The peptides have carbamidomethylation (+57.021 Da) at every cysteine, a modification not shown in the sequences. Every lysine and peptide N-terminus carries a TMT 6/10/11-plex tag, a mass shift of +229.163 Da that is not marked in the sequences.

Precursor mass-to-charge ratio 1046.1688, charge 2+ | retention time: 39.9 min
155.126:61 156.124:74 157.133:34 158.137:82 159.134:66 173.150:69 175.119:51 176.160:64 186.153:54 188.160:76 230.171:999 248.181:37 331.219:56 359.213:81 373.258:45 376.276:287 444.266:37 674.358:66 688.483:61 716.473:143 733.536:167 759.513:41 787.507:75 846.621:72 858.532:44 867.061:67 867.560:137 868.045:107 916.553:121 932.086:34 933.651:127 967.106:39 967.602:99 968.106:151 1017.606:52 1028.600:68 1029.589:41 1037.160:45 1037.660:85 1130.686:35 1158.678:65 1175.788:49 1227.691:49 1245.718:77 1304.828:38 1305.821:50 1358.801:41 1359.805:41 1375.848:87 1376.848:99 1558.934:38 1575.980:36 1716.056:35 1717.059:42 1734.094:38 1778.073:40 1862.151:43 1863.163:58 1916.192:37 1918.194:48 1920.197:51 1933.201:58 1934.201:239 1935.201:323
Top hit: EKAEELSLKK
P(correct): 99%
Next best: none close
PTMs: only the fixed ones
Chemical formula: C83[13C]16H171N17[15N]4O26
Precursor mass error: +5.2 ppm
Matched intensity: 58%
Bonds covered: 8 of 9
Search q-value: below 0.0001
Protein match: Myomesin-1 (Myom1, Q62234)
Taxon: Mus musculus
Neutral mass: 2090.323 Da
Peak assignments:
mz,ion
230.171,intact tag
376.276,y1
733.536,y2
716.473,b2
867.560,y9^2+ iso1
933.651,y4
916.553,b4
1376.848,y8 iso1
1375.848,y8
1037.660,p-NH3^2+
359.213,b1
1245.718,b7
787.507,b3
846.621,y3
867.061,y9^2+
1158.678,b6
688.483,a2
331.219,a1
1305.821,y7 iso1
1175.788,y6
1227.691,b7-H2O
1037.160,p-H2O^2+
858.532,b9^2+
1717.059,b9 iso1
759.513,a3
1359.805,b8 iso1
1358.801,b8
1304.828,y7
1130.686,a6
1716.056,b9

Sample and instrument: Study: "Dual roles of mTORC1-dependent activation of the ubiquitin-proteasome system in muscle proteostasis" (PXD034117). The sample derives from Mus musculus. Experimental condition: material: skeletal muscle. Peptides were produced with trypsin as the protease. The instrument in this experiment was Q Exactive HF.